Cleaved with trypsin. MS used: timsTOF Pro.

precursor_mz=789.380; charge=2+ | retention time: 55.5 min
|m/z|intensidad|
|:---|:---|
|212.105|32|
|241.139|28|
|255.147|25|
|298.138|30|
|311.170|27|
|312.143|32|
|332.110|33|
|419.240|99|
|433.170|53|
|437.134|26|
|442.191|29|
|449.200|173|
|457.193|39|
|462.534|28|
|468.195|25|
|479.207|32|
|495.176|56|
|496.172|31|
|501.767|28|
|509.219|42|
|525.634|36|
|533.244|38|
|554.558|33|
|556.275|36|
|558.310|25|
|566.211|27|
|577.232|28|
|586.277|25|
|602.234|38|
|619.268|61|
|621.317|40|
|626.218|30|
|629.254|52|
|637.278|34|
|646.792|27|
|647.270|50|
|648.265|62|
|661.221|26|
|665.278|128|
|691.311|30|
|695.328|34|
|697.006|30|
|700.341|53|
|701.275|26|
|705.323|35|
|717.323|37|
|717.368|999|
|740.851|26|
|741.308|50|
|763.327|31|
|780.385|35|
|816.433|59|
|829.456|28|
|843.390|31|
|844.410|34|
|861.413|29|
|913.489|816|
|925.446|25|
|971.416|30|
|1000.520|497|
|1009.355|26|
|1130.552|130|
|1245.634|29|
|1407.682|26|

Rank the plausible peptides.
  VAYDESPVPNSPFR, 99%

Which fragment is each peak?
419.240: y3; 717.368: y6; 816.433: y7; 913.489: y8; 1000.520: y9; 449.200: b4; 665.278: b6; 700.341: y6-NH3; 556.275: y10-H2O++; 695.328: y12-H2O++; 647.270: b6-H2O; 843.390: b8-H2O; 637.278: a6; 780.385: parent-H2O++; 311.170: internal VPN; 332.110: internal DES; 495.176: internal YDES

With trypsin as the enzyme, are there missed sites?
Missed sites: 0.

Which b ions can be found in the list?
b4 and b6.

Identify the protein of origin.
Filamin A (flna, A0A673Y678, Salmo trutta), residues 1268 to 1281.

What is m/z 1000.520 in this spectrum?
For m/z 1000.520, the assignment is y9: the last 9 residues (SPVPNSPFR), charge 1+.